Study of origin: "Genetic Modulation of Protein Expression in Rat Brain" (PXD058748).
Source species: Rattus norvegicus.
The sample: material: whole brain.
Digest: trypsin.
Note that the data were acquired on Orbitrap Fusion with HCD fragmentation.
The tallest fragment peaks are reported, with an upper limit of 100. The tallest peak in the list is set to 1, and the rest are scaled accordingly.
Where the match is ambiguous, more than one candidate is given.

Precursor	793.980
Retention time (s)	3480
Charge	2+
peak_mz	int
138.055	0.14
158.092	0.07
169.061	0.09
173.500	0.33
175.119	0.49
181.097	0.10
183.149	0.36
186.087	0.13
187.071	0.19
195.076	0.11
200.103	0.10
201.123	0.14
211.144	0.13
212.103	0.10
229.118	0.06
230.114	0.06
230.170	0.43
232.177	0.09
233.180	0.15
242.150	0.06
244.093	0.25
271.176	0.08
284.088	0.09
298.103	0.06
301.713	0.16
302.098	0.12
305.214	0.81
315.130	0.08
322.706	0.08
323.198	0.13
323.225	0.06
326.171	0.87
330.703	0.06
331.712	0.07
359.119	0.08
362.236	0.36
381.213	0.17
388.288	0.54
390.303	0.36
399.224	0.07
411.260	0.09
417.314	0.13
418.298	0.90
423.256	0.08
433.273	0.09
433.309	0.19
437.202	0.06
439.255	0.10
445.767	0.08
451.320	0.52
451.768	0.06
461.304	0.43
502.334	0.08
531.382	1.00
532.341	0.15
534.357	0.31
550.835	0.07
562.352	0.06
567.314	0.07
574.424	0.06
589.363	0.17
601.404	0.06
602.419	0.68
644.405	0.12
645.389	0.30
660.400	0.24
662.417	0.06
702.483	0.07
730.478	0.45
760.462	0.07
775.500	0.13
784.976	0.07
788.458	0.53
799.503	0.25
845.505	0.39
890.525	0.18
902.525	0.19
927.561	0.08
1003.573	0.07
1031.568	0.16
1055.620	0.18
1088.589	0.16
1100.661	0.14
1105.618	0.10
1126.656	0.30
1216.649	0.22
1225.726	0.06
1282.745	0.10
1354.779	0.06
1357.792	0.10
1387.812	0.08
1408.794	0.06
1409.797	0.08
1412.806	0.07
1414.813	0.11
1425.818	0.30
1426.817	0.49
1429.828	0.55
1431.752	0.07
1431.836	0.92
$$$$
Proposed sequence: (+304.21)-GVAGAQPTVTLLR (high, 99%)
Modifications: a TMTpro tag on the N-terminus
Chemical formula: C64[13C]7H124N18[15N]2O20
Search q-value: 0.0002
Protein's organism: Rattus norvegicus
Neutral mass: 1585.945 Da
Annotated peaks: 158.09 y(1)-NH3+ | 175.12 y(1)+ | 271.18 y(2)-NH3+ | 305.21 whole tag | 362.24 b(1)+ | 433.31 a(2)+ | 461.30 b(2)+ | 502.33 y(4)+ | 532.34 b(3)+ | 589.36 b(4)+ | 601.40 y(5)+ | 660.40 b(5)+ | 760.46 a(6)+ | 784.98 precursor-H2O++ | 788.46 b(6)+ | 799.50 y(7)+ | 927.56 y(8)+ | 1055.62 y(10)+ | 1126.66 y(11)+ | 1225.73 y(12)+